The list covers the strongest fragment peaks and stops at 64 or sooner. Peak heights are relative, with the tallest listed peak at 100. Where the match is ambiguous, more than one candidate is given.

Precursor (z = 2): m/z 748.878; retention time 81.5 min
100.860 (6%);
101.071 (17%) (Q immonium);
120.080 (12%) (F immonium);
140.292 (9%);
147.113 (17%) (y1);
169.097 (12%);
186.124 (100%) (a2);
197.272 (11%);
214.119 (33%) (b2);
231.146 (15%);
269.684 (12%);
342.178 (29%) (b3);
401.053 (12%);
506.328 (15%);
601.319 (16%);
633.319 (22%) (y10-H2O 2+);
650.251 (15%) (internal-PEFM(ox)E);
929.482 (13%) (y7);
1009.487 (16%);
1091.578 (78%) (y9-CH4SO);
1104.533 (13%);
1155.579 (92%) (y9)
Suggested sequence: NVQPEFM(ox)ELFVK, fairly confident, 90%
Formula: C69H105N15O20S
Monoisotopic mass: 1495.7381 Da
Explained intensity: 76%
Cleavages seen: 4 of 11
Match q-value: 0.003
Taxon: Pisum sativum
Neutral mass: 1495.741 Da

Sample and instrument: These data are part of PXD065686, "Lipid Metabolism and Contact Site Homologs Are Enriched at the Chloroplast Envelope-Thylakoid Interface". This sample is of Lathyrus oleraceus origin. Conditions of this sample: material: chloroplast membrane fraction; extract: sucrose gradient membrane fraction, in-gel tryptic digest. Proteins were cut into peptides with trypsin. Mass spectrometer: Orbitrap Eclipse.